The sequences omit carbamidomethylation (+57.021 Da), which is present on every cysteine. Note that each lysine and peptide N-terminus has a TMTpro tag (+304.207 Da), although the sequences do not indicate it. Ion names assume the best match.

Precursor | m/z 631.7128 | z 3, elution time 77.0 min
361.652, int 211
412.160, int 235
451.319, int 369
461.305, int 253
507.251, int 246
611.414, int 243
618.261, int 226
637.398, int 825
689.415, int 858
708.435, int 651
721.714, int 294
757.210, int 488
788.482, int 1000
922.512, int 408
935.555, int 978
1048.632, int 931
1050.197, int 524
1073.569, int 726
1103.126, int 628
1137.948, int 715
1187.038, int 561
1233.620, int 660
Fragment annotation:
451.319	y1
637.398	y2
708.435	y3
461.305	b2
689.415	b4
788.482	b5
935.555	b6
1048.632	b7
First choice: GVIDVFLHAWK
Confidence: 99%
Monoisotopic mass: 1892.1169 Da; Error: -0.2 ppm; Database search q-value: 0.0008; Observed mass: 1892.117 Da; Order not shown by the fragments: G1-V2, I3-D4

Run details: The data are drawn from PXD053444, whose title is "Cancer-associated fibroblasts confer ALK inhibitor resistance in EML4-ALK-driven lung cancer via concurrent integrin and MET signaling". Species: Homo sapiens. Conditions of this sample: run type: fraction series; extract: whole proteome (no phospho-enrichment); tmt channels: vehicle (DMSO) or ALK inhibitor (AL1), monoculture or coculture with fibroblasts, 4 replicates each; fraction: 11. Digested with trypsin. The instrument in this experiment was Q Exactive.